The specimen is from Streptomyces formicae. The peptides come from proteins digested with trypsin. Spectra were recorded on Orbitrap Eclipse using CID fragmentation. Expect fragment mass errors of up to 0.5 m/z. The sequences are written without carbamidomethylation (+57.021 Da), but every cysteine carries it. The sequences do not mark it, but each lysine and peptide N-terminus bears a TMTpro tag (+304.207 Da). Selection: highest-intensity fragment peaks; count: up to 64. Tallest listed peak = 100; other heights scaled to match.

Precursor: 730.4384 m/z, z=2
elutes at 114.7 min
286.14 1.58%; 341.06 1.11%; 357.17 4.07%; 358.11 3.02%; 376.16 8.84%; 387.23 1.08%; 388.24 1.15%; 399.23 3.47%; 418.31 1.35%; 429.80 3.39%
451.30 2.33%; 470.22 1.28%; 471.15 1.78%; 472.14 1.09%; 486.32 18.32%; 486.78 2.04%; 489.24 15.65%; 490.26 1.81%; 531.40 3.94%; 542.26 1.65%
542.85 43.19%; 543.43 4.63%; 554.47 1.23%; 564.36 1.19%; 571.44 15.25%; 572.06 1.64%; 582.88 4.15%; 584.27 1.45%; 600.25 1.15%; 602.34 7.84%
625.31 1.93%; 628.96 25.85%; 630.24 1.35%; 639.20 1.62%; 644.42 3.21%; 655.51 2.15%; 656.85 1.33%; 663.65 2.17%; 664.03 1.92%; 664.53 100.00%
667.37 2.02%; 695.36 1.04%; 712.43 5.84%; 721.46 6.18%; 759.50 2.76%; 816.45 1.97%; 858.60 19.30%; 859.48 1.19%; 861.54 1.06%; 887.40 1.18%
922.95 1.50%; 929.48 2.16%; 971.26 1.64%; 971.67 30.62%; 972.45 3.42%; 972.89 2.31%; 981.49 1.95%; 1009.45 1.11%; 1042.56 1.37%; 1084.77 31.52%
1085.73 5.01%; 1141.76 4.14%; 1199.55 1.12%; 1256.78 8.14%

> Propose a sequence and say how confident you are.
LILDVLLGDAN
Certainty: secure, 99%

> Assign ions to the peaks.
376.16 → y4
489.24 → y5
602.34 → y6
929.48 → y9
531.40 → b2
644.42 → b3
759.50 → b4
858.60 → b5
971.67 → b6
1084.77 → b7
1141.76 → b8
1256.78 → b9
721.46 → parent-H2O^2
490.26 → y5+i
859.48 → b5+i
1085.73 → b7+i

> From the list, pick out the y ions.
y4, y5, y6 and y9.

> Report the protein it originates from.
Glucose-6-phosphate 1-dehydrogenase (zwf, A0A291Q587), residues 404 to 414.

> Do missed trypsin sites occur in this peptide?
No missed cleavages.